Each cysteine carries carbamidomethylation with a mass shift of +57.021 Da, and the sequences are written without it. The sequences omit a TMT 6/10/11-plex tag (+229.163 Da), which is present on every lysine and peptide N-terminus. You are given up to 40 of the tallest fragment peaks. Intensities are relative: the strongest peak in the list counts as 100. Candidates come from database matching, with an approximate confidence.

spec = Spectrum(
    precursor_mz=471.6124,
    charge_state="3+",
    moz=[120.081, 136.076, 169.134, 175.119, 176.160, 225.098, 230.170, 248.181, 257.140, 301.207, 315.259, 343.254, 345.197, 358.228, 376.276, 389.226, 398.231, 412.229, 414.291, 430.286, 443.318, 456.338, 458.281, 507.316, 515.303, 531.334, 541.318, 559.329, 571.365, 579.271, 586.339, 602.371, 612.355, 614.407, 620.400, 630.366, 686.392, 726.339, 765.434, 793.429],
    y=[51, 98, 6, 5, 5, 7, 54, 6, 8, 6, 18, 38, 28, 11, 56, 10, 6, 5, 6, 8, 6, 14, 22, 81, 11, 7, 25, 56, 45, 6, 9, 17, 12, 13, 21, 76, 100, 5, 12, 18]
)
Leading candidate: DLTAYLMK (high)
PTMs: only the fixed ones
Theoretical neutral mass: 1411.8151 Da
Error: +0.2 ppm
Share of listed intensity explained: 60%
Peak assignments: Imm-Y = 136.076, whole tag = 230.170, b1+ = 345.197, y1+ = 376.276, a2+ = 430.286, b2+ = 458.281, y2+ = 507.316, a3+ = 531.334, b3-H2O+ = 541.318, b3+ = 559.329, a4+ = 602.371, b4-H2O+ = 612.355, y3+ = 620.400, b4+ = 630.366, a5+ = 765.434, b5+ = 793.429

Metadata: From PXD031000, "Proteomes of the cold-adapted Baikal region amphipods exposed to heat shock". Sample conditions: organism: Eulimnogammarus cyaneus; material: whole body; mixed conditions: heat shock (24.6 °C, 24 h), control 6 °C before and after exposition, pooled reference. For digestion, trypsin was used. The peptides were measured on Q Exactive. Fragment m/z values are singly charged equivalents where a charge could be assigned, and as recorded otherwise.